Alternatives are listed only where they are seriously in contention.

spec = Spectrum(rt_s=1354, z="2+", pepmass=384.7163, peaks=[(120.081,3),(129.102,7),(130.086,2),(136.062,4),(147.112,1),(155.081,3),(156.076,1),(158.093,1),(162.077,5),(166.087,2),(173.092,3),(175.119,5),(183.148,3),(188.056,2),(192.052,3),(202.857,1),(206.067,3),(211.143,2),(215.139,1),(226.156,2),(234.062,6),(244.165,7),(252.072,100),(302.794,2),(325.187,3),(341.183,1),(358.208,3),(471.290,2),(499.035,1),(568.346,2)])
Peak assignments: 147.112 (y1 +K); 244.165 (y2 +P); 358.208 (y3 +N); 471.290 (y4 +I); 568.346 (y5 +P); 129.102 (y1-H2O); 130.086 (y1-NH3); 226.156 (y2-H2O); 341.183 (y3-NH3); 173.092 (a2)
Putative peptide: EAPINPK, 90%
Modifications: none
Molecular formula: C34H57N9O11
Calculated monoisotopic mass: 767.4178 Da
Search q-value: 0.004
Measured neutral mass: 767.418 Da
Order not fixed by the main ion series: E1-A2

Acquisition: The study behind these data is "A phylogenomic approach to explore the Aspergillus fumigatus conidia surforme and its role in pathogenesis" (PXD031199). Conditions of this sample: material: conidial surface peptides (trypsin shaving); medium: potato dextrose agar. The proteins were cleaved with trypsin. Run on Q Exactive HF.